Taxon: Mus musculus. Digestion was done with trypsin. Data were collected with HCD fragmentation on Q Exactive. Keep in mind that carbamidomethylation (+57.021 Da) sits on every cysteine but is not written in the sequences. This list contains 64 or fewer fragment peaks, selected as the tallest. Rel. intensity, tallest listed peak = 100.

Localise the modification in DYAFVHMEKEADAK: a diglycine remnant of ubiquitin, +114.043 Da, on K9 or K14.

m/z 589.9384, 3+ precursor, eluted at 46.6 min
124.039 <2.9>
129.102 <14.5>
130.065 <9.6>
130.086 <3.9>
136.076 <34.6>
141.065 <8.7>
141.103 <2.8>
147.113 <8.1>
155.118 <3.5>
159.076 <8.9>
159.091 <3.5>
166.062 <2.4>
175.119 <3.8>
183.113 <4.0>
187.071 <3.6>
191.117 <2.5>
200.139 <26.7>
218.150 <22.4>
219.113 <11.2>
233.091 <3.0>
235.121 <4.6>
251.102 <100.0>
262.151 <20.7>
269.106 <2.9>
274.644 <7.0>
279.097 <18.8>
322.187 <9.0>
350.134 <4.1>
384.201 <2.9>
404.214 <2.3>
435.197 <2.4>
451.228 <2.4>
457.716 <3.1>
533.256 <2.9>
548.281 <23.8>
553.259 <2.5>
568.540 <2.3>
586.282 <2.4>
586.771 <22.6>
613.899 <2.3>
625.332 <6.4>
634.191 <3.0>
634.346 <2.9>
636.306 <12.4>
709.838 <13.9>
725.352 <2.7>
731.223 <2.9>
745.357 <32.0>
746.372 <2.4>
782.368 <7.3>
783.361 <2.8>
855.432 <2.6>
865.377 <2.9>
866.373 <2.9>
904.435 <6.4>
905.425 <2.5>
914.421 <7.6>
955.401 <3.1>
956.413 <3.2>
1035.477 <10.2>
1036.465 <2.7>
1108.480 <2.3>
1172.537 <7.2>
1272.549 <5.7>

K9 is the site: DYAFVHMEK(gg)EADAK. With the modification on K9 there is a fit to y1 at 147.113, y2 at 218.150 and y5 at 533.256; with it on K14 there is not.

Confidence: confident
Matched peaks: 251.102 a2, 136.076 immonium Y, 745.357 y12++, 200.139 y2-H2O, 586.771 y9++, 218.150 y2, 279.097 b2, 129.102 y1-H2O, 709.838 y11++, 636.306 y10++, 219.113 AF internal, 1035.477 y8, 159.076 AD-CO internal, 147.113 y1, 1172.537 y9, 904.435 y7, 350.134 b3, 130.086 y1-NH3, 187.071 AD internal, 384.201 FVH internal, 533.256 y5, 269.106 HM internal, 191.117 AF-CO internal, 404.214 y4